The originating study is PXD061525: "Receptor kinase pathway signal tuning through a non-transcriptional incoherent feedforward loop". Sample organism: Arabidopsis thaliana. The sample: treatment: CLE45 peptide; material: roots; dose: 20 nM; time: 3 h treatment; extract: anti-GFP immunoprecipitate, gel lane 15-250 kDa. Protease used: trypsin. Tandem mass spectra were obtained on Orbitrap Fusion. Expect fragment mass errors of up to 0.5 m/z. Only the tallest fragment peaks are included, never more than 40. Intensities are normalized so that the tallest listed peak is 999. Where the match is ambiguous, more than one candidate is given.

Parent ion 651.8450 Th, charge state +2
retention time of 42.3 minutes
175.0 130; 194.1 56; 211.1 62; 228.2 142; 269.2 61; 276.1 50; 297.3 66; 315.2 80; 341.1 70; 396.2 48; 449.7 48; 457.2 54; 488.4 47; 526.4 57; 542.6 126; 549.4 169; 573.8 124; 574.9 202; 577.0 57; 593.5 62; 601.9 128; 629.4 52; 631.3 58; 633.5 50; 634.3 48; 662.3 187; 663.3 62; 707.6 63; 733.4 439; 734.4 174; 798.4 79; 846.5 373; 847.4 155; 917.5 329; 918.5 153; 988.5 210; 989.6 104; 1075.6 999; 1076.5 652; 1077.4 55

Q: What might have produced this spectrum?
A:
1. VQSAALALVC[Carbamidomethyl]DR (0.99)

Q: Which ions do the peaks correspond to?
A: 1075.6 is y10, 1076.5 is y10+i, 733.4 is y6, 846.5 is y7, 917.5 is y8, 988.5 is y9, 662.3 is y5, 734.4 is y6+i, 549.4 is y4, 847.4 is y7+i, 918.5 is y8+i, 228.2 is b2, 175.0 is y1, 989.6 is y9+i, 315.2 is b3, 297.3 is b3-H2O, 593.5 is y11-H2O²⁺, 663.3 is y5+i, 211.1 is b2-NH3, 457.2 is b5

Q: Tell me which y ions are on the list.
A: y1, y4, y5, y6, y7, y8, y9 and y10.